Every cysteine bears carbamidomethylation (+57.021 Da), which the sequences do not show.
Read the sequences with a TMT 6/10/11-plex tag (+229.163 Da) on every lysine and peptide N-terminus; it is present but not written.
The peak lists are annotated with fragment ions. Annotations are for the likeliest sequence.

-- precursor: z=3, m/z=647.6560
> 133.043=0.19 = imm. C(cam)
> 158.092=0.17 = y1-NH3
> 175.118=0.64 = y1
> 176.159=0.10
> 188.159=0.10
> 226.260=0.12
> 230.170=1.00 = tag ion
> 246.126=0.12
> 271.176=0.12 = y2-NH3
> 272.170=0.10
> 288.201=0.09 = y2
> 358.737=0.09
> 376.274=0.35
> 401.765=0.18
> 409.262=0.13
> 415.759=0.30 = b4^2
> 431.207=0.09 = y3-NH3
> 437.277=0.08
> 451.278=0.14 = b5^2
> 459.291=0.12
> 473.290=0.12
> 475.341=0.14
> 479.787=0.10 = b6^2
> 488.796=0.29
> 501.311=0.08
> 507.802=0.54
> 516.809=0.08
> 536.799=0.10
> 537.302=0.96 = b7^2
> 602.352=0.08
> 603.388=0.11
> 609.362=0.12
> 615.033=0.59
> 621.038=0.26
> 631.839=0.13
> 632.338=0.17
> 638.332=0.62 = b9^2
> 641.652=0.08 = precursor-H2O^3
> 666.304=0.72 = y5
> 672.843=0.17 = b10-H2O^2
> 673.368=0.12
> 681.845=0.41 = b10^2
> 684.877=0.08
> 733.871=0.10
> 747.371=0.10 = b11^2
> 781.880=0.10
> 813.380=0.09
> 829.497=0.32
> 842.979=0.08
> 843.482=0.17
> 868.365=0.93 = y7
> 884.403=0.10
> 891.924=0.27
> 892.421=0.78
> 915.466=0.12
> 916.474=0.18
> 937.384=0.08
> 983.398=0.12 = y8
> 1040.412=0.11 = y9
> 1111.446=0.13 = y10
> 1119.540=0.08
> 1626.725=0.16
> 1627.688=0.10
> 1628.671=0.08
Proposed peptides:
1) GKGEAGN(deam)SDSMCLR 99%
Modified residues: deamidation on N7
Chemical formula: C72[13C]8H135N21[15N]2O28S2
Theoretical neutral mass: 1939.9497 Da
Intensity explained: 50%
Bond coverage: 9 of 13
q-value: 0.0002
Source protein: Proliferation marker protein Ki-67 (MKI67, P46013)
Neutral mass: 1939.946 Da

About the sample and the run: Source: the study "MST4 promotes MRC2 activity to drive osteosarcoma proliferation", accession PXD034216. The biological source of the sample is Homo sapiens. Recorded for this sample: strain: SaOS-2; material: osteosarcoma cells; tmt mix: MST4 overexpression and empty vector control, three replicates each. Protease: trypsin. Setup: Orbitrap Fusion, HCD.